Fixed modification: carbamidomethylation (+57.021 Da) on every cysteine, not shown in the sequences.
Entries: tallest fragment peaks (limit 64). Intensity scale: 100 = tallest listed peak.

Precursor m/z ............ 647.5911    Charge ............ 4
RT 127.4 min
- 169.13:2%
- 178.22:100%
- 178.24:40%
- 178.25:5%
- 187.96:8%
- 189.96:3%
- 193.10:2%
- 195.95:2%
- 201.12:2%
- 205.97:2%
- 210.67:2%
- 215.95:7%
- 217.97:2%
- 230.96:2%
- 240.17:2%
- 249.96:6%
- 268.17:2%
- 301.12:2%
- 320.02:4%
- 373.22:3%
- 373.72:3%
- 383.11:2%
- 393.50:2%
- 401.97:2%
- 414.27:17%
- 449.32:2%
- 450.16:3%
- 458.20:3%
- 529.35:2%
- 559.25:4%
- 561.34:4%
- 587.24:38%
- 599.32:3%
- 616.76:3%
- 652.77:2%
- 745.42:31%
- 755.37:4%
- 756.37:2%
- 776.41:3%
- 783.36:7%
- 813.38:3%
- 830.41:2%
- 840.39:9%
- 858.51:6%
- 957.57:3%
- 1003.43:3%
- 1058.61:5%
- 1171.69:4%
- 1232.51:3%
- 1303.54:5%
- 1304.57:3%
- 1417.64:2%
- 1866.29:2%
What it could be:
1) REDGEPVGYNDALITVLPSFPGIK (prob. 99%)
Chemical formula: C117H183N29O37
Precursor error: +0.9 ppm
Precursor neutral mass: 2586.335 Da
Specificity: one end was not made by the enzyme
Residues the ladder does not order: R1-G4, P6-V7, P18-S19, P21-K24
Interpreted peaks:
y4: 414.27
y5: 561.34
y7: 745.42
y7(2+): 373.22
y8: 858.51
y9: 957.57
y10: 1058.61
y11: 1171.69
b4: 458.20
b5: 587.24
b7: 783.36
b8: 840.39
b9: 1003.43
b10(2+): 559.25
b11: 1232.51
b11(2+): 616.76
b12: 1303.54
b14-18(2+): 756.37
internal PGI: 268.17
internal NDA: 301.12
internal GYND: 450.16
internal PSFPGI: 599.32

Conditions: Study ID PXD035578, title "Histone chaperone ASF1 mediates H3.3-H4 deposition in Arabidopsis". Species: Arabidopsis thaliana. The study asks whether the Arabidopsis histone chaperone ASF1 works with the HIRA (H3.3) or CAF-1 (H3.1) deposition pathway. Immunoprecipitation-mass spectrometry of tagged ASF1A and ASF1B from inflorescences identified interacting proteins, alongside genetic, chromatin and transcriptomic analyses of asf1 mutants. The sample: strain: Col-0; method: IP-MS, 140 min gradient, Orbitrap. Digestion protease: trypsin. The experiment used HCD for fragmentation.